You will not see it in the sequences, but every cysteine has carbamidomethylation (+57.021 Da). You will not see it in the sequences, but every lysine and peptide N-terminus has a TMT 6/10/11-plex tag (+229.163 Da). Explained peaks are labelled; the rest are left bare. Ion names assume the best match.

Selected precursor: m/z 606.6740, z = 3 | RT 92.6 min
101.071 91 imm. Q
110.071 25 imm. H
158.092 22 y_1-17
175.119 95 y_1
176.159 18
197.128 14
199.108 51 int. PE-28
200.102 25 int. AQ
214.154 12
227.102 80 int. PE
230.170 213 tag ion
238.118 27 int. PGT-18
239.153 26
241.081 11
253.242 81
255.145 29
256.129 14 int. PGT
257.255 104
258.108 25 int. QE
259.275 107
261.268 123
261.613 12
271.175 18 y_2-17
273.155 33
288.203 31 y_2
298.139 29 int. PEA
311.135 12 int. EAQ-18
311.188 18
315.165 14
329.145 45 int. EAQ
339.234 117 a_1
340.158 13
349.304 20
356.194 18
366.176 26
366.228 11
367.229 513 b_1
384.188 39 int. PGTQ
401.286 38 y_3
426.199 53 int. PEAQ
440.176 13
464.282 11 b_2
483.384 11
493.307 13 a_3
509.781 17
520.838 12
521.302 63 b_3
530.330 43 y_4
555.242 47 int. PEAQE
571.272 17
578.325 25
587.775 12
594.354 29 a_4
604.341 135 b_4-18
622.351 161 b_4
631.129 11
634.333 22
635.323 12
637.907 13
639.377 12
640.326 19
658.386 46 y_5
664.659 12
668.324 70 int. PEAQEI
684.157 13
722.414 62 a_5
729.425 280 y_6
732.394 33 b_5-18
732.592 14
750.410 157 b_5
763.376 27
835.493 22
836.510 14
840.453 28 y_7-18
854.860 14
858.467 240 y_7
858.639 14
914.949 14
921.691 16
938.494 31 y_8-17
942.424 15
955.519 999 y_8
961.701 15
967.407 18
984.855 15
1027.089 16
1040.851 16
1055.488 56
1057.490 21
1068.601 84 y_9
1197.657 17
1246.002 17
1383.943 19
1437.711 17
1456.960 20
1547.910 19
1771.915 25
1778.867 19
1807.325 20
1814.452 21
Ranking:
1. HPGTQLPEAQEIIR (confidence 99%)
Modified residues: only the fixed ones | Bonds covered: 13 of 13 | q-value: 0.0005 | Protein's organism: Mytilus galloprovincialis | Measured neutral mass: 1817.000 Da

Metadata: The sample was obtained from Mytilus galloprovincialis. Experimental condition: run type: fraction series; material: gills; mixed conditions: control, solvent control (acetone) and TDCPP 10 µg/L at 7 and 28 days; extract: high pH reversed-phase peptide fraction; fraction: fraction 3. Digested with trypsin. The data come from LTQ Orbitrap Elite.